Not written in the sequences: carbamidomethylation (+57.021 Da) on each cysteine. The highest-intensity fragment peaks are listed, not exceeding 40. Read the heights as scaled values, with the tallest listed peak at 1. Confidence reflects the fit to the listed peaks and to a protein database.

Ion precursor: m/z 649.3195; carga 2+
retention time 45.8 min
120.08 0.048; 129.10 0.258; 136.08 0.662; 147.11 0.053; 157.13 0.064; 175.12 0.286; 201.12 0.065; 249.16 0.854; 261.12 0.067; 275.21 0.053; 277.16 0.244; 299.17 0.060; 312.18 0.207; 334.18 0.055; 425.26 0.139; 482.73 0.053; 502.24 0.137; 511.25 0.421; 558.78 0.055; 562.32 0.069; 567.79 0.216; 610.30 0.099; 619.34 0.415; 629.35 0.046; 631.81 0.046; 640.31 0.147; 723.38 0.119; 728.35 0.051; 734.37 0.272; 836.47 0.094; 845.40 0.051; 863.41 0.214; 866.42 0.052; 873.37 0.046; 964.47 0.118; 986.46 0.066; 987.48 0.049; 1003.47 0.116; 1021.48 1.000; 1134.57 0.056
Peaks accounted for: 136.08 (imm. Y); 175.12 (y1); 249.16 (a2); 277.16 (b2); 312.18 (y2); 334.18 (b3); 425.26 (y3); 482.73 (y8++); 502.24 (y9-H2O++); 511.25 (y9++); 558.78 (y10-H2O++); 562.32 (y4); 567.79 (y10++); 619.34 (y5); 640.31 (p-H2O++); 734.37 (y6); 845.40 (y7-H2O); 863.41 (y7); 873.37 (b8); 964.47 (y8); 986.46 (b9); 1003.47 (y9-H2O); 1021.48 (y9); 1134.57 (y10)
Leading candidate: YLGTEDGHLHR
Reliability: very strong
Alternative assignments: -
Formula: C56H84N18O18
Calculated mass: 1296.6211 Da
Error: +2.6 ppm
Bond coverage: 10 of 10
From protein: Semaphorin-4F (SEMA4F, O95754)
Residues: 454-464
Observed mass: 1296.624 Da

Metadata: The sample was sourced from Homo sapiens. MS/MS fragmentation: HCD.